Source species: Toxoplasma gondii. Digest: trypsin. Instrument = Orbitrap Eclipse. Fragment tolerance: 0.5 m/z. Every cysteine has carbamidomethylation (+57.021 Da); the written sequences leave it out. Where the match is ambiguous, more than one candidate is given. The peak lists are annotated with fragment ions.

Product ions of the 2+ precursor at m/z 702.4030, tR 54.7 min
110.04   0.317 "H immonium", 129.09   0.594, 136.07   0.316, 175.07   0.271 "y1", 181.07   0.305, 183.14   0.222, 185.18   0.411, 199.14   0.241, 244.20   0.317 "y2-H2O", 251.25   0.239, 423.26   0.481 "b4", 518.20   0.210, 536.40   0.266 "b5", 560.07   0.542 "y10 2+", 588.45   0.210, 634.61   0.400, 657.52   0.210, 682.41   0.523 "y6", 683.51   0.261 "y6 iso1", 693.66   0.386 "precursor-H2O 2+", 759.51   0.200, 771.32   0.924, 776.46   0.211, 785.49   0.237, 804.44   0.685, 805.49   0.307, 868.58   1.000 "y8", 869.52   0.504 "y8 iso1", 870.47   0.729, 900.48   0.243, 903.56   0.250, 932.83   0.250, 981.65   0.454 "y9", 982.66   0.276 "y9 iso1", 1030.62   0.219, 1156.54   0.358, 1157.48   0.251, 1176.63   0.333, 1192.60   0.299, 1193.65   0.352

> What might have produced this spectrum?
ATIHIGEPIPISR
Match confidence: 99%

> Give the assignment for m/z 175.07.
mz=175.07; ion=y1; description=the last residue (R), charge 1+